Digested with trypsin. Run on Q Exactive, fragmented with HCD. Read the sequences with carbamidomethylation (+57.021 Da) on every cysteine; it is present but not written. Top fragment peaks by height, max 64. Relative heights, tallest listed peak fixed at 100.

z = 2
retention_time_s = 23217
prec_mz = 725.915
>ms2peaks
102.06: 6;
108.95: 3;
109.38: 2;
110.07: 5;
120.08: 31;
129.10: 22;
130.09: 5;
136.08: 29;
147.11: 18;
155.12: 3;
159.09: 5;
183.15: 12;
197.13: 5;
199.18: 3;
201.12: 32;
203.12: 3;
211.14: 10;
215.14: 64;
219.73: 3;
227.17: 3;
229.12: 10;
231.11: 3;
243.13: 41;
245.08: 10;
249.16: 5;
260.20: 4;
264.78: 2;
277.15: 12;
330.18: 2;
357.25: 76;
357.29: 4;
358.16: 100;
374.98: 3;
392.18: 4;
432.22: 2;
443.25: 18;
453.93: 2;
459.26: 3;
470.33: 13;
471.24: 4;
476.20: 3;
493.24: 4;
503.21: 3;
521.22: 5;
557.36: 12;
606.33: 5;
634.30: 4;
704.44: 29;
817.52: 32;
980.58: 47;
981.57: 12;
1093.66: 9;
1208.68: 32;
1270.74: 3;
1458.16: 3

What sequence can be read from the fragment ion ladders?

A neutral mass of 1449.815 Da follows from the precursor at m/z 725.915 with charge 2+.

Beginning at water plus a proton (19.018), read the y ions from the C-terminus:
y1 147.11: +128.09 = K
y2 260.20: +113.09 = L/I
y3 357.25: +97.05 = P
y4 470.33: +113.08 = L/I
y5 557.36: +87.03 = S
y6 704.44: +147.08 = F
y7 817.52: +113.08 = L/I
y8 980.58: +163.06 = Y
y9 1093.66: +113.08 = L/I
y10 1208.68: +115.02 = D
Last y -> MH+ (whole peptide): 242.14 = a gap consistent with E + L/I, or K + N

b series, read from the N-terminus, starting from a proton (1.007):
b2 243.13: +242.12 = a gap consistent with E + L/I, or K + N
b3 358.16: +115.03 = D
b4 471.24: +113.08 = L/I
b5 634.30: +163.06 = Y

Putting the steps together: {242.12}DLYLFSLPLK. This is not a full sequence. Leu and Ile weigh the same, so both are written L.

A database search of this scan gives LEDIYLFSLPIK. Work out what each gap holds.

242.12 Da is LE, whose residues add up to 242.127.
Total: 1449.812 Da calculated, 1449.815 Da from the precursor.

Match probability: 0.99
Identified fragments:
y1 147.11
y2 260.20
y3 357.25
y4 470.33
y5 557.36
y6 704.44
y7 817.52
y8 980.58
y9 1093.66
y10 1208.68
b2 243.13
b3 358.16
b4 471.24
b5 634.30
y1-H2O 129.10
y1-NH3 130.09
a2 215.14
a4 443.25
int. LP-CO 183.15
int. SL 201.12
int. LP 211.14
int. DI 229.12
int. ED 245.08
int. IY-CO 249.16
int. IY 277.15
int. DIY 392.18
int. EDIY 521.22
immonium E 102.06
immonium F 120.08
immonium Y 136.08